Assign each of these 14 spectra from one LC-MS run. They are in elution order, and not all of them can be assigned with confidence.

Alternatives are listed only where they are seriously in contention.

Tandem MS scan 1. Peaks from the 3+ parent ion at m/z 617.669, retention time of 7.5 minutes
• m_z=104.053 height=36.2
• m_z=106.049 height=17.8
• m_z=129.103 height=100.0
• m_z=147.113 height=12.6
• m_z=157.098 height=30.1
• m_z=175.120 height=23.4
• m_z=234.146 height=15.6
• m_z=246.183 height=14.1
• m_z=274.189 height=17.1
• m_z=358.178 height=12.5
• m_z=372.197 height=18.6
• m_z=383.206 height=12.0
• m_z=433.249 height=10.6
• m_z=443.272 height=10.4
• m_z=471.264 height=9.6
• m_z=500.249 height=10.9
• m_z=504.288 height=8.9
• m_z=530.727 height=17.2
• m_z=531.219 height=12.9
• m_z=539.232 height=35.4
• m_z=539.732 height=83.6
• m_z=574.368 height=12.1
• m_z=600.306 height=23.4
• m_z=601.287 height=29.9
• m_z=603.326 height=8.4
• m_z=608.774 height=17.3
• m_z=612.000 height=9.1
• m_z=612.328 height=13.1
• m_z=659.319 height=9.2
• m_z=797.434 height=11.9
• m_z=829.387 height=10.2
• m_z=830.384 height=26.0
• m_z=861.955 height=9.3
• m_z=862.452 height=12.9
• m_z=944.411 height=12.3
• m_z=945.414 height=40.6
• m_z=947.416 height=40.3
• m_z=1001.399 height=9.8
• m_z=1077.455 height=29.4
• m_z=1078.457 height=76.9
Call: KEIEQNHKVEGDLRR
Probability: 0.90
Theoretical neutral mass: 1849.9759 Da
Fragment matches:
* 175.120 = y1
* 612.328 = y10 2+
* 862.452 = y14 2+ 13C
* 797.434 = y13 2+
* 861.955 = y14 2+
* 612.000 = precursor-NH3 3+
* 603.326 = y10-H2O 2+

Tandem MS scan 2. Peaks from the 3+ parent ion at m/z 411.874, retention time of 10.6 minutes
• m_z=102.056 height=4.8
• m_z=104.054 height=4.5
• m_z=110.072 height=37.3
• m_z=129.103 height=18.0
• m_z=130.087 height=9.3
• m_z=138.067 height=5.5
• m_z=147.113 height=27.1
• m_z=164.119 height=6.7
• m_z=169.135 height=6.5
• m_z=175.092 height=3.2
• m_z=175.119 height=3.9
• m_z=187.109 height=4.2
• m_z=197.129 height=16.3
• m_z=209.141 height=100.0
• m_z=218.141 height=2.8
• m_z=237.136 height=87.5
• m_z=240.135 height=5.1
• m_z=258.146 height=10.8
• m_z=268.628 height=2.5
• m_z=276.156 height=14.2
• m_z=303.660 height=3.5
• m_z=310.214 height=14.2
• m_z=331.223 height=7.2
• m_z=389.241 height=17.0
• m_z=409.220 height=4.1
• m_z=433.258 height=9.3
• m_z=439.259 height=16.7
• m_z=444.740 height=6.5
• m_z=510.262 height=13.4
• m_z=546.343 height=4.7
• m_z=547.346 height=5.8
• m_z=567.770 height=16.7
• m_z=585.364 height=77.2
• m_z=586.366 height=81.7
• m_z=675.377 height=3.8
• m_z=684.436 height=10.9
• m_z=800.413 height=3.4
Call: VDMAVANSDRR
Probability: 0.90
Theoretical neutral mass: 1232.5932 Da
Fragment matches:
* 567.770 = y10 2+
* 510.262 = y9 2+
* 331.223 = y2
* 444.740 = y8 2+
* 104.054 = imm. M
* 187.109 = a2
* 409.220 = y7 2+
* 175.119 = y1
* 800.413 = y7-NH3
Probably mixed in: HVPVIEK (2+, m/z 411.25): y1 147.113, b2 237.136, y2 276.156, y3 389.241, b4 433.258, b5 546.343, y5 585.364, y6 684.436

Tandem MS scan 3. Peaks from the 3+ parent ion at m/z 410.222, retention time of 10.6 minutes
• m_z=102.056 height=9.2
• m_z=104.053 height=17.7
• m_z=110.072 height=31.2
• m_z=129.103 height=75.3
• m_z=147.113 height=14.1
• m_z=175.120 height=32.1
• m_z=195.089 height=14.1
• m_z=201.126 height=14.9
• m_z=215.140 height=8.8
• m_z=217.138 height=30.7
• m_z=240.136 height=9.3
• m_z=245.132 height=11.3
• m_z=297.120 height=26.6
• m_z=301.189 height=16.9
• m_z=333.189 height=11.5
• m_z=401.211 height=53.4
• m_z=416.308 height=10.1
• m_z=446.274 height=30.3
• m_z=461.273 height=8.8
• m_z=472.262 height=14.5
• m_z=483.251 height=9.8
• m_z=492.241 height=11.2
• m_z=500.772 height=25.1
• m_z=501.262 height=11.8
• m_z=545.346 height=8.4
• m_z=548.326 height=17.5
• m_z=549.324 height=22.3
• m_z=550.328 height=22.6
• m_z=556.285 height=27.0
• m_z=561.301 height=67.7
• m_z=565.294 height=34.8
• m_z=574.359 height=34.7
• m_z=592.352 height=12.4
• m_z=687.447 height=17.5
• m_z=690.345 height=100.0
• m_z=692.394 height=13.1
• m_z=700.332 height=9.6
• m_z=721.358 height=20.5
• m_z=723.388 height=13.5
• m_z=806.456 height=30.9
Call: VEGHNFEIRK
Probability: 0.99
Theoretical neutral mass: 1227.6360 Da
Fragment matches:
* 129.103 = y1-H2O
* 565.294 = y9 2+
* 110.072 = imm. H
* 806.456 = y6
* 556.285 = y9-H2O 2+
* 500.772 = y8 2+
* 201.126 = a2
* 472.262 = y7 2+
* 147.113 = y1
* 102.056 = imm. E
* 545.346 = y4

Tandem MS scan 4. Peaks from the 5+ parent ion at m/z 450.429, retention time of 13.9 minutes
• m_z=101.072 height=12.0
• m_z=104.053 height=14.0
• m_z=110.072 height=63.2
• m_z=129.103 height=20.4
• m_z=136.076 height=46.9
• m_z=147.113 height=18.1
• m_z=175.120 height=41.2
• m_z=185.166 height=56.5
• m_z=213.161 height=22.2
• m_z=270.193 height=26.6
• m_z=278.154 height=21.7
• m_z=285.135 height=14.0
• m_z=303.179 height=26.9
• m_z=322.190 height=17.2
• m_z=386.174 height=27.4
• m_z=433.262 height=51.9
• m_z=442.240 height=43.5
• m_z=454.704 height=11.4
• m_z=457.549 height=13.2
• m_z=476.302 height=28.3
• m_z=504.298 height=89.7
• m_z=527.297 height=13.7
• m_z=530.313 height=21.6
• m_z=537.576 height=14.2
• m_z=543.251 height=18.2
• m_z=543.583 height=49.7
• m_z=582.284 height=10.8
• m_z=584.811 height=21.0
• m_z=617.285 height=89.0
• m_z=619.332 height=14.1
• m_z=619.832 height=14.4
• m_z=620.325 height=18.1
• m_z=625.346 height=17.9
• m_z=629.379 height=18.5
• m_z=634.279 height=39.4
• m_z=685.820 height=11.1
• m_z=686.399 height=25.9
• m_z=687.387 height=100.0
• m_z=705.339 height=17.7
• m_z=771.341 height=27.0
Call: RIYAVQFHPEVHHSEDGAR
Probability: 0.99
Theoretical neutral mass: 2247.0933 Da
Fragment matches:
* 504.298 = b4
* 617.285 = y11 2+
* 110.072 = imm. H
* 433.262 = b3
* 136.076 = imm. Y
* 175.120 = y1
* 634.279 = y6
* 476.302 = a4
* 386.174 = y7 2+
* 771.341 = y7
* 303.179 = y3
* 270.193 = b2
* 285.135 = int. FH
* 457.549 = y12 3+
* 101.072 = imm. Q
* 454.704 = y8 2+
* 685.820 = y12 2+
* 582.284 = y15 3+

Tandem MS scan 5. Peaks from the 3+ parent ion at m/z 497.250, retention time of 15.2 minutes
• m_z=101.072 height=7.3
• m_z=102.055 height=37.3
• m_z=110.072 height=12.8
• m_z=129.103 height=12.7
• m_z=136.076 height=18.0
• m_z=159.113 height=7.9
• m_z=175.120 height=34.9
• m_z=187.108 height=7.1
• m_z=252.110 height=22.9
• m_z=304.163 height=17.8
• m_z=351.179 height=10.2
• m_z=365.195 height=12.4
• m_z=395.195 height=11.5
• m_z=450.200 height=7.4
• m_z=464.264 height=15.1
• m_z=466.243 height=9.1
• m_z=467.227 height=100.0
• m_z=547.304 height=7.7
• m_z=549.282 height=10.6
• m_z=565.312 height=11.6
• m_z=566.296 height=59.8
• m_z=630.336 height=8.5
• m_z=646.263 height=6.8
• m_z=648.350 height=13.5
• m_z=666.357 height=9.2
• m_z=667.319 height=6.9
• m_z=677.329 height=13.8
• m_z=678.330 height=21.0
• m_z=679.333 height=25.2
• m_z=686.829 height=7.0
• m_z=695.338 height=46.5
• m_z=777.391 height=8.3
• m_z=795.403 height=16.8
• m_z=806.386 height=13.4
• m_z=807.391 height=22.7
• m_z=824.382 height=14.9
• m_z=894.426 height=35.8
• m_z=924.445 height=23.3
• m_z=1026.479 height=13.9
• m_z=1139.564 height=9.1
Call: VGGHLTTEEVYER
Probability: 0.99
Theoretical neutral mass: 1488.7209 Da
Fragment matches:
* 467.227 = y3
* 566.296 = y4
* 695.338 = y5
* 102.055 = imm. E
* 175.120 = y1
* 924.445 = b9
* 252.110 = int. GGH
* 136.076 = imm. Y
* 304.163 = y2
* 795.403 = b8
* 464.264 = b5
* 824.382 = y6
* 1026.479 = y8
* 677.329 = y5-H2O
* 648.350 = b7-H2O
* 110.072 = imm. H
* 129.103 = a2
* 365.195 = int. GGHL
* 565.312 = b6
* 351.179 = b4
* 666.357 = b7
* 1139.564 = y9
* 777.391 = b8-H2O
* 547.304 = b6-H2O
* 450.200 = y3-NH3
* 686.829 = y12-H2O 2+
* 667.319 = y11 2+

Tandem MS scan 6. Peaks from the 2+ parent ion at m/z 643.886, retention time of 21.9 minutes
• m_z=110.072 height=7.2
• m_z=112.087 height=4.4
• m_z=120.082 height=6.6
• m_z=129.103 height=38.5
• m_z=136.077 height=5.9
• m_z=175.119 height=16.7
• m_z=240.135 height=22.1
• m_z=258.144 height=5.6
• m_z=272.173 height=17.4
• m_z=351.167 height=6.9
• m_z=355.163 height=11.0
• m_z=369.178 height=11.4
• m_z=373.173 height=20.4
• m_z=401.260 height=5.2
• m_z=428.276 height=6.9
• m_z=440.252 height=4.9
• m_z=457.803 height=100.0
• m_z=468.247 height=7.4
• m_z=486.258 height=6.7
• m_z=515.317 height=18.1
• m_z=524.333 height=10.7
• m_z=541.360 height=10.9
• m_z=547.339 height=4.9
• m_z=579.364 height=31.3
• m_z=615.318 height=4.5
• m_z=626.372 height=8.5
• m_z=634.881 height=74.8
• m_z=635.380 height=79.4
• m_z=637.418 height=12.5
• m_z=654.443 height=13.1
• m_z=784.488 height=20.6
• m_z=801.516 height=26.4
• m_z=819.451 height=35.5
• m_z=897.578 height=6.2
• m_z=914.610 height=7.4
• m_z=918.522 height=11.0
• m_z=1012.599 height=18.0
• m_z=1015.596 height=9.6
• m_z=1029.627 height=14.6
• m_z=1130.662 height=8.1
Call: EKDIFILRPR
Probability: 0.99
Theoretical neutral mass: 1285.7507 Da
Fragment matches:
* 457.803 = y7 2+
* 635.380 = precursor-H2O 2+ 13C
* 634.881 = precursor-H2O 2+
* 579.364 = y9 2+
* 801.516 = y6
* 240.135 = b2-H2O
* 784.488 = y6-NH3
* 373.173 = b3
* 515.317 = y8 2+
* 1012.599 = y8-NH3
* 272.173 = y2
* 175.119 = y1
* 1029.627 = y8
* 654.443 = y5
* 637.418 = y5-NH3
* 355.163 = b3-H2O
* 541.360 = y4
* 524.333 = y4-NH3
* 1015.596 = b8
* 468.247 = b4-H2O
* 428.276 = y3
* 486.258 = b4
* 120.082 = imm. F
* 897.578 = y7-NH3
* 258.144 = b2
* 401.260 = y6 2+
* 615.318 = b5-H2O
* 112.087 = imm. R-NH3

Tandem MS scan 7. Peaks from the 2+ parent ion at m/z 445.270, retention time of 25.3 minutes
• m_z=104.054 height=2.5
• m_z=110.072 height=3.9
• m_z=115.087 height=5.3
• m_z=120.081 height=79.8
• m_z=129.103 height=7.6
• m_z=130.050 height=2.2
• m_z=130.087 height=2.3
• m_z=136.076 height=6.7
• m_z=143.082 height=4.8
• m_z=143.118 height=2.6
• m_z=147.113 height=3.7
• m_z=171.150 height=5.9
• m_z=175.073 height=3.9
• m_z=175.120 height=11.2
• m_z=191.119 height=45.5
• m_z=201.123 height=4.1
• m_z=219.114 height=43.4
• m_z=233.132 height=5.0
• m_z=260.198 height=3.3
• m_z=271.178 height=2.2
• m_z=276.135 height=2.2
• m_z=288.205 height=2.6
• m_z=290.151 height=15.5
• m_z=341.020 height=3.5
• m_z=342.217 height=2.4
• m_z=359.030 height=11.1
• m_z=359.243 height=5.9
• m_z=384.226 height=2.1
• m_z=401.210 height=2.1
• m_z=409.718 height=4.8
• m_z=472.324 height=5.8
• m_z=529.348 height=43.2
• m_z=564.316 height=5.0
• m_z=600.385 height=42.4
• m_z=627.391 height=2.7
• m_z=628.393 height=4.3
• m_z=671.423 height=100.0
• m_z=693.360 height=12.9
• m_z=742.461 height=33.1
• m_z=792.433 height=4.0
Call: FAAAGLALR
Probability: 0.99
Theoretical neutral mass: 888.5181 Da
Fragment matches:
* 671.423 = y7
* 120.081 = imm. F
* 191.119 = a2
* 219.114 = b2
* 529.348 = y5
* 600.385 = y6
* 742.461 = y8
* 290.151 = b3
* 175.120 = y1
* 359.243 = y3
* 472.324 = y4
* 115.087 = int. AA-CO
* 143.082 = int. AA
* 288.205 = y2
* 342.217 = y3-NH3
* 271.178 = y2-NH3

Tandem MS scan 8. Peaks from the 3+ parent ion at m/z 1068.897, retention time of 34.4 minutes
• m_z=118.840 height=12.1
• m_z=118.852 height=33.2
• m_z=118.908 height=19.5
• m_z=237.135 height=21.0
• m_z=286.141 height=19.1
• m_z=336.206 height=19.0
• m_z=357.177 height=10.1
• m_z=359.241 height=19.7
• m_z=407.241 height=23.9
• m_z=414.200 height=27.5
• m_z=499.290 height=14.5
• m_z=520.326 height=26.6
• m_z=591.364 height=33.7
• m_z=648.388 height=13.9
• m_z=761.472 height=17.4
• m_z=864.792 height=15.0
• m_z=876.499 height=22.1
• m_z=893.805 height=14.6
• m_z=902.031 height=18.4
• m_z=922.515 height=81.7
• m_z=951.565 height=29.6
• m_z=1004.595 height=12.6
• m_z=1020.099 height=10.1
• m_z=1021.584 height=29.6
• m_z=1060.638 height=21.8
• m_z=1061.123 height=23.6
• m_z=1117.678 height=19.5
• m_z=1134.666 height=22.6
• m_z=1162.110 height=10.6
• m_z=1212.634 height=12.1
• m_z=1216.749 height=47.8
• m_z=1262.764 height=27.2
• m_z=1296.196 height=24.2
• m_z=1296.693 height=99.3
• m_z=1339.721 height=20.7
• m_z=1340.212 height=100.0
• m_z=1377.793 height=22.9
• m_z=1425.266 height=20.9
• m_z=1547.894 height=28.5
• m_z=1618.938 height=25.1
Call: DGLAGISPATADDVLTVHDRINGTDLVAQAAK
Probability: 0.60
Fragment matches:
* 414.200 = b5
* 1296.196 = y25 2+
* 1339.721 = y13-NH3
* 286.141 = b3
* 357.177 = b4

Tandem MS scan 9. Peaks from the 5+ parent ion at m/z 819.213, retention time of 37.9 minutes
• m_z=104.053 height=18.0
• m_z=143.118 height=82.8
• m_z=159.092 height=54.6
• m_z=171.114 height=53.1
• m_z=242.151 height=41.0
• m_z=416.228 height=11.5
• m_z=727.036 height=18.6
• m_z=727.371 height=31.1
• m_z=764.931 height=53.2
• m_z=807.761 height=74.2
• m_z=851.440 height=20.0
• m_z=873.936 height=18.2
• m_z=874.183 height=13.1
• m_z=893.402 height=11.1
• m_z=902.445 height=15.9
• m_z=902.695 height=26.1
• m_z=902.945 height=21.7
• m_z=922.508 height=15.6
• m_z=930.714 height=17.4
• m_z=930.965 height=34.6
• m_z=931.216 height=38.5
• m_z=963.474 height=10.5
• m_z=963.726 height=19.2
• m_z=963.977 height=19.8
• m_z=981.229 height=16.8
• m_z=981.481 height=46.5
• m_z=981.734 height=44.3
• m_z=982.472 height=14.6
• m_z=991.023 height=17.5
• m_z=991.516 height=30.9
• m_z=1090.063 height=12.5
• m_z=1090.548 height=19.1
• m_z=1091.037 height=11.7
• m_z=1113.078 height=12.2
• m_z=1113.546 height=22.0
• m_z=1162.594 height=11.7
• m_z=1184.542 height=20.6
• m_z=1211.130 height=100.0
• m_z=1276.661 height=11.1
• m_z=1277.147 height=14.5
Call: AVAMLDGRPADDAAWMPVDEHSLDIREPYLVELPSGR
Probability: 0.90
Theoretical neutral mass: 4090.9881 Da
Fragment matches:
* 1211.130 = y21 2+
* 143.118 = a2
* 807.761 = y21 3+
* 159.092 = imm. W
* 764.931 = y13 2+
* 171.114 = b2
* 242.151 = b3
* 991.516 = y17 2+ 13C
* 851.440 = y22 3+
* 104.053 = imm. M
* 991.023 = y17 2+
* 922.508 = y16 2+
* 1113.078 = y19 2+
* 1162.594 = y20 2+
* 416.228 = y4
* 1276.661 = y22 2+

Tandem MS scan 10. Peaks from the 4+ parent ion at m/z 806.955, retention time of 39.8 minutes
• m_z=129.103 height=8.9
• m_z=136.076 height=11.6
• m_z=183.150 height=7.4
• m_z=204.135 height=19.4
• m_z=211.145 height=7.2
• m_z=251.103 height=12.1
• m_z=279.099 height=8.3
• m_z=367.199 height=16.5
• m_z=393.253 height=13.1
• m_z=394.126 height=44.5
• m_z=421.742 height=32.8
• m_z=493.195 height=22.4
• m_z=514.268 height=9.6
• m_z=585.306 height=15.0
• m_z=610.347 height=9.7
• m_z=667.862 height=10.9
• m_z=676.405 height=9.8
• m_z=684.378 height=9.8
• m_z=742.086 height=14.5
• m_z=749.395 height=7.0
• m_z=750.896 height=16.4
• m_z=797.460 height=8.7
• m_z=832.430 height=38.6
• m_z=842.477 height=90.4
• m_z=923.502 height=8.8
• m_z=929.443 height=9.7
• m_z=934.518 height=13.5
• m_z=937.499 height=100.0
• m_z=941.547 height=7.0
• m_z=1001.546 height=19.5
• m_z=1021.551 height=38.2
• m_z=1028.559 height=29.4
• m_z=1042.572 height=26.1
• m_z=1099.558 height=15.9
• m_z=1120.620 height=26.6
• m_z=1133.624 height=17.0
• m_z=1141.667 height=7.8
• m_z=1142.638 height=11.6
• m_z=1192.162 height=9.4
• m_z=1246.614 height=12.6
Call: RLPFTTVADLRDDYPLPLLSVPEKDVVR
Probability: 0.90
Theoretical neutral mass: 3223.7605 Da
Fragment matches:
* 937.499 = b16 2+
* 842.477 = y7
* 832.430 = b14 2+
* 421.742 = y7 2+
* 1042.572 = b18 2+
* 1001.546 = b9
* 1133.624 = b20-H2O 2+
* 750.896 = b13 2+
* 742.086 = y19 3+
* 136.076 = imm. Y
* 676.405 = y12 2+
* 684.378 = b12-H2O 2+
* 1192.162 = b21 2+
* 1141.667 = y10
* 183.150 = int. LP-CO
* 211.145 = int. LP
* 941.547 = y8
Probably mixed in: DYDVVSHLVAFYGK (2+, m/z 806.90): y2 204.135, b2 279.099, y3 367.199, b3 394.126, b4 493.195, y4 514.268, y5 585.306, y7 797.460, b8 929.443, y8 934.518, y9 1021.551, y10 1120.620, b11 1246.614

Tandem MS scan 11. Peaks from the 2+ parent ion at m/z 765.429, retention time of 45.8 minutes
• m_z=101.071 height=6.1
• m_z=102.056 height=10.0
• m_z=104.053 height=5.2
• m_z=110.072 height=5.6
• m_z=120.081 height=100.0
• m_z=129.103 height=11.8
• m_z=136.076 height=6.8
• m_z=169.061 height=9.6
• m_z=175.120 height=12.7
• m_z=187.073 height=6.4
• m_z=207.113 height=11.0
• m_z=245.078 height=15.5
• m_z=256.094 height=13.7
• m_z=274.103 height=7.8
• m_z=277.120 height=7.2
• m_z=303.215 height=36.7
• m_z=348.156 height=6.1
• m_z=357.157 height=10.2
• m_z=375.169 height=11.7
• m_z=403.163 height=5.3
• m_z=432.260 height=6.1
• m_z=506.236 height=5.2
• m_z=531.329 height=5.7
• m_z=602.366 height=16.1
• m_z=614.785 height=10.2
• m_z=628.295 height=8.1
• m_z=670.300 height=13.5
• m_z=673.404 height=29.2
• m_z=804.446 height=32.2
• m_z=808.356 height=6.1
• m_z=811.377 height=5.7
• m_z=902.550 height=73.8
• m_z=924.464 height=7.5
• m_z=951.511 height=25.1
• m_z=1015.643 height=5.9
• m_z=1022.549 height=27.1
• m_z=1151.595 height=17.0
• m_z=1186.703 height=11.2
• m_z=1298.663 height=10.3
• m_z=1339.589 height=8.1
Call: DEVGNIPFLIGLSR
Probability: 0.90
Theoretical neutral mass: 1528.8249 Da
Fragment matches:
* 120.081 = imm. F
* 902.550 = y8
* 245.078 = b2
* 175.120 = y1
* 1186.703 = y11
* 102.056 = imm. E
* 628.295 = b6
* 432.260 = y4
* 1015.643 = y9
Probably mixed in: EGSFPAAEHTFGIDDGQFEAFMAALDKR (4+, m/z 765.11): b2 187.073, b3 274.103, y2 303.215, y4 531.329, y5 602.366, y6 673.404, y7 804.446, y8 951.511, y9 1022.549, y10 1151.595, y11 1298.663

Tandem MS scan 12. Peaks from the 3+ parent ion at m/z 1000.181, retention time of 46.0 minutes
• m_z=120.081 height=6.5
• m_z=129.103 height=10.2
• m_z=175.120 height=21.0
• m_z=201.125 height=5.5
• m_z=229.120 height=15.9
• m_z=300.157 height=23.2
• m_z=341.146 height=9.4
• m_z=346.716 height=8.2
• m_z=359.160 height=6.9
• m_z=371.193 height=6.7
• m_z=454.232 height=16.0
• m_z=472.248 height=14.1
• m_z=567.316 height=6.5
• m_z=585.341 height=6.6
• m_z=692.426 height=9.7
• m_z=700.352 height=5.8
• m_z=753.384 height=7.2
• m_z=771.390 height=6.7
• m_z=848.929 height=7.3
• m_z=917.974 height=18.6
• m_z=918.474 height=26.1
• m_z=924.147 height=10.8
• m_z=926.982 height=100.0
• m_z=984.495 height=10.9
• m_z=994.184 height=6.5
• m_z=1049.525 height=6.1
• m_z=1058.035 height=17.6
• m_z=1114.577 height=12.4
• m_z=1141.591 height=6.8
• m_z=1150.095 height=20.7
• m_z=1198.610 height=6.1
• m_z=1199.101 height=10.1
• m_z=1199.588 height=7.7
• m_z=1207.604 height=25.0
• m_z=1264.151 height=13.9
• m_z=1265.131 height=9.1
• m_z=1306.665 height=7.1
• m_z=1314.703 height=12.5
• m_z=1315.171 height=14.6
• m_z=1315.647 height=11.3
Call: IDAATLDALFDPSYYLRHEDTIFRR
Probability: 0.99
Theoretical neutral mass: 2997.4985 Da
Fragment matches:
* 926.982 = y14 2+
* 918.474 = y7-H2O
* 1207.604 = y19 2+
* 300.157 = b3
* 175.120 = y1
* 1150.095 = y18 2+
* 917.974 = y14-H2O 2+
* 1058.035 = y16 2+
* 454.232 = b5-H2O
* 229.120 = b2
* 472.248 = b5
* 1264.151 = y20 2+
* 1114.577 = y17 2+
* 984.495 = y15 2+
* 924.147 = y23 3+
* 1199.101 = y19-NH3 2+
* 692.426 = y5
* 346.716 = y5 2+
* 753.384 = b8-H2O
* 359.160 = int. DAAT
* 1141.591 = y18-NH3 2+
* 771.390 = b8
* 371.193 = b4
* 994.184 = precursor-H2O 3+
* 567.316 = b6-H2O
* 120.081 = imm. F
* 1049.525 = y16-NH3 2+
* 1198.610 = y19-H2O 2+
* 700.352 = b7
* 201.125 = a2

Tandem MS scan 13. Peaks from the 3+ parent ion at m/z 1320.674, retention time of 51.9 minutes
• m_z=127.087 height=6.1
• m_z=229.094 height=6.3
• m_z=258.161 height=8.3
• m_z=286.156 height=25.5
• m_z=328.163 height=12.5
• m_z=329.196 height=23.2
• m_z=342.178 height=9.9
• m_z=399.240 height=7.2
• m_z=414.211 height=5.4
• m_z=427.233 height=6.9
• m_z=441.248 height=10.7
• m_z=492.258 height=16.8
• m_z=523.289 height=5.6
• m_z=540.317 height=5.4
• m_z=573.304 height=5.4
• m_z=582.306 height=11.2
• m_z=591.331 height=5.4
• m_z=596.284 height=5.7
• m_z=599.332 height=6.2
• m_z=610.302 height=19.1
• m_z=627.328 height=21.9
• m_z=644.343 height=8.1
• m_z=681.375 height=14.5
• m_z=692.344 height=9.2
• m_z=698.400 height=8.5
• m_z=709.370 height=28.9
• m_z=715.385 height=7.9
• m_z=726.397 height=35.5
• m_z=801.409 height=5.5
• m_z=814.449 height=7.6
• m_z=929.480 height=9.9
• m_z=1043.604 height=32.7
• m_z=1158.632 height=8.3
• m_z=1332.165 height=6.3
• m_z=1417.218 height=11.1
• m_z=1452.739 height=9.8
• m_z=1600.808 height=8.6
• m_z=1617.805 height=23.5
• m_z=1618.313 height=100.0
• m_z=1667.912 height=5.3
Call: VWLNNVPAYAGLAAVDAYIGATEPTEDDPLNKVYPGR
Probability: 0.90
Theoretical neutral mass: 3958.9741 Da
Fragment matches:
* 726.397 = b6
* 1043.604 = y9
* 709.370 = b6-NH3
* 286.156 = b2
* 1617.805 = y31 2+
* 329.196 = y3
* 627.328 = b5
* 610.302 = b5-NH3
* 492.258 = y4
* 328.163 = int. NNV
* 441.248 = int. LNNV
* 342.178 = int. LNN
* 1600.808 = y14
* 698.400 = a6
* 258.161 = a2
* 1158.632 = y10
* 399.240 = b3
* 229.094 = int. NN
* 599.332 = a5
* 591.331 = y5
* 573.304 = int. PAYAGL

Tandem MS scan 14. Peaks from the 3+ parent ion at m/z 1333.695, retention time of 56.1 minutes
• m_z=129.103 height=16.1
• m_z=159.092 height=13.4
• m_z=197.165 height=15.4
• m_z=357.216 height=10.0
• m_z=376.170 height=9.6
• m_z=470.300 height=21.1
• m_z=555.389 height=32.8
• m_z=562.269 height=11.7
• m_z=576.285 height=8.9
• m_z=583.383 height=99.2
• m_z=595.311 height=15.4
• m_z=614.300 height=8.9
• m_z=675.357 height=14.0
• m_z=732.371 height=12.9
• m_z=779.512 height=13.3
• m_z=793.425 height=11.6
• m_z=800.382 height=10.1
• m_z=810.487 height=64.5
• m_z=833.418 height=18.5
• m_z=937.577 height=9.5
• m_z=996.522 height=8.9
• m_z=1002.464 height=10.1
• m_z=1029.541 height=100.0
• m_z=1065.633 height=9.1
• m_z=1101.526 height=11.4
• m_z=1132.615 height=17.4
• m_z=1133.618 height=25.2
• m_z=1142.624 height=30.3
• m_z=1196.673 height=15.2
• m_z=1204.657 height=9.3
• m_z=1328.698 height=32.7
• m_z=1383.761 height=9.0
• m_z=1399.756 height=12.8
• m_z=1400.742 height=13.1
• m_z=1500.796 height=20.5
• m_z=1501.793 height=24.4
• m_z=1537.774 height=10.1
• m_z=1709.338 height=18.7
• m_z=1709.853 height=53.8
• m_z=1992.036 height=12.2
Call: KVELLPVSAGAMWMAVASGDVDATVTAWLPVTHGDYLK
Probability: 0.90
Theoretical neutral mass: 3998.0322 Da
Fragment matches:
* 1029.541 = y9
* 583.383 = b5
* 555.389 = a5
* 1328.698 = y11
* 1142.624 = y10
* 1501.793 = y13 13C
* 470.300 = b4
* 1500.796 = y13
* 833.418 = y7
* 129.103 = y1-H2O
* 595.311 = y5
* 1196.673 = b12
* 159.092 = imm. W
* 779.512 = b7
* 732.371 = y6
* 1399.756 = y12
* 357.216 = b3
* 937.577 = b9
* 1065.633 = b11

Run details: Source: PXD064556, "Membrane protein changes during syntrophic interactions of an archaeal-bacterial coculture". The study's record names Nitratidesulfovibrio vulgaris str. Hildenborough and Methanococcus maripaludis S2. Sample conditions: material: whole cells; medium: CCMA medium, anaerobic, 37 °C; time: stationary phase. The proteins were cleaved with trypsin. The fragmentation method was HCD, and the measurements were made on Orbitrap Exploris 480.